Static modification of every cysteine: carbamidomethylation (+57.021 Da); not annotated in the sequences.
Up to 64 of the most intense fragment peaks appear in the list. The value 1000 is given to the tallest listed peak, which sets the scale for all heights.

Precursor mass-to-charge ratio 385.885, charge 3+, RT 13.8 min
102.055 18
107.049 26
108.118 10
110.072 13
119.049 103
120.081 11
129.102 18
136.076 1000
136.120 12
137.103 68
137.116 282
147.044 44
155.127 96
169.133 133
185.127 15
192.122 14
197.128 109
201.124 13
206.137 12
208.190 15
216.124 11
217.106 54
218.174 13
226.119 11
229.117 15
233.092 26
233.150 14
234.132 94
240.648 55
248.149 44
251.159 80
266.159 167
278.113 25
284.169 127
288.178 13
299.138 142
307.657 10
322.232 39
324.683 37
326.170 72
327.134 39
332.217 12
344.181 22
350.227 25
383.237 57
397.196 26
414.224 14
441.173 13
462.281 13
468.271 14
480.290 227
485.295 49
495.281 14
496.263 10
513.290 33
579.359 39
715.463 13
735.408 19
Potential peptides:
  YYNK(+8.01)VPVEK(+8.01) (prob. 99%)
PTMs: a heavy SILAC label on K4 and a heavy SILAC label on K9 | Chemical formula: C42[13C]12H82N8[15N]4O15 | Calculated mass: 1154.6307 Da | Matched intensity: 76% | Cleavages seen: 7 of 8 | Protein match: DNA topoisomerase 1 (TOP1, P11387) | Organism: Homo sapiens | Neutral mass: 1154.633 Da | Stretches of unproven order: none
Matched peaks: immonium Y at 136.076; y1-H2O+ at 137.116; y4+ at 480.290; y2-H2O+ at 266.159; a2+ at 299.138; int(VP-CO) at 169.133; y2+ at 284.169; int(VP) at 197.128; y1+ at 155.127; int(NK(+8.01)) at 251.159; int(PVE) at 326.170; y3+ at 383.237; y4++ at 240.648; b2+ at 327.134; y5+ at 579.359; int(YNK(+8.01)V) at 513.290; int(YN) at 278.113; int(NK(+8.01)V) at 350.227; immonium E at 102.055; int(VE) at 229.117; int(YNK(+8.01)) at 414.224; y3++ at 192.122; y4-H2O+ at 462.281; y6+ at 715.463; int(VE-CO) at 201.124; b3+ at 441.173

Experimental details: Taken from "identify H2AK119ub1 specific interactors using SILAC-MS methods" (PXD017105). The material is from Homo sapiens. Conditions of this sample: strain: HEK293T; material: nuclear extract pull-down; extract: mononucleosome pull-down, in-gel digest; bait: H2AK119ub1 mononucleosome and unmodified H2A mononucleosome mixed. The enzyme used for digestion was trypsin. Setup: Q Exactive, HCD.